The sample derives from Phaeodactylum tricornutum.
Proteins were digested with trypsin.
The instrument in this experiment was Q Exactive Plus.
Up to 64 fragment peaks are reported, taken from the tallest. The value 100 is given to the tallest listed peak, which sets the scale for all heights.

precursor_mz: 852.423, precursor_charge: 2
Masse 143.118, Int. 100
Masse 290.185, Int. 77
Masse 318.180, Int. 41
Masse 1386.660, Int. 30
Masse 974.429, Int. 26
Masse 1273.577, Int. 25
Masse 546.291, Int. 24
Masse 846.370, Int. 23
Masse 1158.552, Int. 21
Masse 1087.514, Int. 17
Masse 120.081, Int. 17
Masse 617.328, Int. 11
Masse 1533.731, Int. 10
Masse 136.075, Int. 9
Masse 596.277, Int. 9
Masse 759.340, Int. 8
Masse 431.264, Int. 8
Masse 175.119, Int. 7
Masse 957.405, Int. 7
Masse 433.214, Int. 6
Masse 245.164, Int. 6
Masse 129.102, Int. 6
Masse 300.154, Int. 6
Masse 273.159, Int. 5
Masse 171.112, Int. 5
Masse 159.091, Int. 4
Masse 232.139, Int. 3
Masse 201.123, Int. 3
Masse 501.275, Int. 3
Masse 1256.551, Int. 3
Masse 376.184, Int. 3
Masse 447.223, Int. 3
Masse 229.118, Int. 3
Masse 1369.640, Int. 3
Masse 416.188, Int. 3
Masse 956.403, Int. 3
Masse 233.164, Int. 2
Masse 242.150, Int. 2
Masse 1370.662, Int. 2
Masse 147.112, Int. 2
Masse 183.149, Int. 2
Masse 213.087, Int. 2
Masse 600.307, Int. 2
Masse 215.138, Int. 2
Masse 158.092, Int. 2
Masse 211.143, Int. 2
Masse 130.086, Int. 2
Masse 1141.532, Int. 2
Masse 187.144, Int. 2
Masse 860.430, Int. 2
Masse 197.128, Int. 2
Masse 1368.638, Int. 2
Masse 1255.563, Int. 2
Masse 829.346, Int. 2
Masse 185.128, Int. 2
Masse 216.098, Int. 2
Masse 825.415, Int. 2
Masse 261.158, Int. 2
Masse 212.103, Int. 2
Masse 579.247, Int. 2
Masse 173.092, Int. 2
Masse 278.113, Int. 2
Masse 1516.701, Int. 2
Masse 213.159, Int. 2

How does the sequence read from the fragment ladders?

Given a precursor m/z of 852.423 and a charge of 2+, the neutral mass equals 1702.831 Da.

y fragments, read from the C-terminus, starting with one water and one proton (19.018):
y1 175.119: +156.101 = R
y2 232.139: +57.020 = G
y4 433.214: +201.075 = tentatively N + S, order unknown
y5 596.277: +163.063 = Y
y6 759.340: +163.063 = Y
y7 846.370: +87.030 = S
y8 974.429: +128.059 = Q
y9 1087.514: +113.085 = L/I
y10 1158.552: +71.038 = A
y11 1273.577: +115.025 = D
y12 1386.660: +113.083 = L/I
y13 1533.731: +147.071 = F
Spacing between the final y ion and MH+: 170.11 = L/I with the terminal +57.02

b series read N-terminus first; origin at a proton (1.007):
b1 171.112: +170.105 = L/I with the terminal +57.02
b2 318.180: +147.068 = F
b3 431.264: +113.084 = L/I
b4 546.291: +115.027 = D
b5 617.328: +71.037 = A

From these steps alone: [Carbamidomethyl]-LFLDALQSYY[gap 201.075]GR. L is written for L/I.

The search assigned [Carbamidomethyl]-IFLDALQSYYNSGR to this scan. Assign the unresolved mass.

NS weighs 201.075, for the gap of 201.075.
The peptide's calculated mass is 1702.831 Da.

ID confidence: probable, 85%
Fragment matches:
a_1: 143.118
a_2: 290.185
b_2: 318.180
y_12: 1386.660
y_8: 974.429
y_11: 1273.577
b_4: 546.291
y_7: 846.370
y_10: 1158.552
y_9: 1087.514
imm F: 120.081
b_5: 617.328
y_13: 1533.731
imm Y: 136.075
y_5: 596.277
y_6: 759.340
b_3: 431.264
y_1: 175.119
y_8-NH3: 957.405
y_4: 433.214
internal LDA: 300.154
b_1: 171.112
y_2: 232.139
internal LD-CO: 201.123
y_11-NH3: 1256.551
internal FLD: 376.184
internal FLDA: 447.223
internal LD: 229.118
y_12-NH3: 1369.640
y_4-NH3: 416.188
internal FL-CO: 233.164
internal LQ: 242.150
y_1-NH3: 158.092
y_10-NH3: 1141.532
b_11-NH3: 1368.638
y_11-H2O: 1255.563
y_7-NH3: 829.346
internal AL: 185.128
internal QS: 216.098
internal FL: 261.158
y_5-NH3: 579.247
internal YN: 278.113
y_13-NH3: 1516.701